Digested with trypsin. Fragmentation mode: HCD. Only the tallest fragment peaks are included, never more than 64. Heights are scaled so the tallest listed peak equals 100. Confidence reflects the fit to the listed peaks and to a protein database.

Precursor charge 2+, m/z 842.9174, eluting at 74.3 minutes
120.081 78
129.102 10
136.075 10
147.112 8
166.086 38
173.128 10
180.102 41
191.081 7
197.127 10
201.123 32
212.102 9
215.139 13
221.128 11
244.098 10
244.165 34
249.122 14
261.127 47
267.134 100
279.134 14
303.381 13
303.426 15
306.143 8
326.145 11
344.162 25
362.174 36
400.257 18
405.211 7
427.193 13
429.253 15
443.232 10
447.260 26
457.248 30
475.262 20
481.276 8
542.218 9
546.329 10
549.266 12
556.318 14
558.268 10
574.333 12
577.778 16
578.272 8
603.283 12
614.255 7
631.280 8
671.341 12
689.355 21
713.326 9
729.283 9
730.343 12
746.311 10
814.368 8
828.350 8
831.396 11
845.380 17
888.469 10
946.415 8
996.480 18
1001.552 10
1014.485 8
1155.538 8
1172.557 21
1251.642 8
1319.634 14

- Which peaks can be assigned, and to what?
  166.086,y1
267.134,y2
671.341,y6
996.480,y9
261.127,b2
362.174,b3
475.262,b4
574.333,b5
689.355,b6
1014.485,b9
1172.557,b11
1319.634,b12
249.122,y2-H2O
197.127,b2-CH4SO
344.162,b3-H2O
457.248,b4-H2O
556.318,b5-H2O
1155.538,b11-NH3
546.329,a5
173.128,internal VT-CO
201.123,internal VT
212.102,internal PN
215.139,internal TI
306.143,internal TGF
326.145,internal PNN
405.211,internal TGFV
427.193,internal PNNT
631.280,internal PNNTGF
120.081,immonium F

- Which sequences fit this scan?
  LM[Oxidation]TIVDPNNTGFVTF
Certainty: secure

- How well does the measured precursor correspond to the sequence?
  Compared with the calculated m/z (842.9162), the error amounts to +1.4 ppm.